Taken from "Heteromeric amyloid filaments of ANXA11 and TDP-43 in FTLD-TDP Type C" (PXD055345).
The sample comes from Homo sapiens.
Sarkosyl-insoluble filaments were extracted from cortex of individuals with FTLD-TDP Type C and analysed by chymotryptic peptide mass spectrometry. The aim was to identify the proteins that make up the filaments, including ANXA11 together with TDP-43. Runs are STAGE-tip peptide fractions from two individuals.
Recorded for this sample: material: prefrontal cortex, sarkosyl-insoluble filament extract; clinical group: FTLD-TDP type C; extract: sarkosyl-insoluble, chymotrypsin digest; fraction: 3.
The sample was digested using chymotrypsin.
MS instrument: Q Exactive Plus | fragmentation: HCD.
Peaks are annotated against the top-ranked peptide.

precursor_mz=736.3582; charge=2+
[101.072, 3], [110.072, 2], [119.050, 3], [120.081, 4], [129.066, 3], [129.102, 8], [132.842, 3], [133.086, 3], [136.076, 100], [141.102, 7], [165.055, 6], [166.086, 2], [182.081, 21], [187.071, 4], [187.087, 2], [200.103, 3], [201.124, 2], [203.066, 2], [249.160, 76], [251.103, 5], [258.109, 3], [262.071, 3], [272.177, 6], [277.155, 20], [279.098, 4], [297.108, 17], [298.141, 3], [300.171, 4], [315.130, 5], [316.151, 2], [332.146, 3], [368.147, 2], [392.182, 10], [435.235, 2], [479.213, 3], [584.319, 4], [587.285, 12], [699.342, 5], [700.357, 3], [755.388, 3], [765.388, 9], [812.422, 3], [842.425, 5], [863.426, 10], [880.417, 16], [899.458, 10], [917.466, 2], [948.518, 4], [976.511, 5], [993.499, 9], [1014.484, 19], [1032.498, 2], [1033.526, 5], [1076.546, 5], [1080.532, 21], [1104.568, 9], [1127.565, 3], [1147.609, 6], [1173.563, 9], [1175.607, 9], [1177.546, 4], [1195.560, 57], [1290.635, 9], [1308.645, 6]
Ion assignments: 101.072 int(GA-CO) | 129.066 int(GA) | 136.076 imm. Y | 182.081 y1 | 187.071 int(AD) | 200.103 int(GAA) | 201.124 int(SL) | 203.066 int(DS) | 249.160 a2 | 258.109 int(AAD) | 277.155 b2 | 279.098 y2-H2O | 297.108 y2 | 298.141 int(LDS-H2O) | 315.130 int(GAAD) | 316.151 int(LDS) | 368.147 y3 | 392.182 b3 | 479.213 b4 | 765.388 y7 | 863.426 b7 | 880.417 y8 | 948.518 a8 | 976.511 b8 | 993.499 y9 | 1033.526 b9 | 1080.532 y10 | 1104.568 b10 | 1147.609 a11 | 1175.607 b11 | 1177.546 y11-H2O | 1195.560 y11 | 1290.635 b12 | 1308.645 y12
Top candidate: YLDSLDRIGAADY
P(correct): 0.99
Close rivals: none in contention
Formula: C65H98N16O23
Precursor mass error: +1.9 ppm
Intensity explained: 76%
Bond coverage: 12 of 12
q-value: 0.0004
Protein match: Guanine nucleotide-binding protein G(o) subunit alpha (GNAO1, P09471)
Residues: 156-168
Precursor neutral mass: 1470.702 Da
Order not fixed by the main ion series: none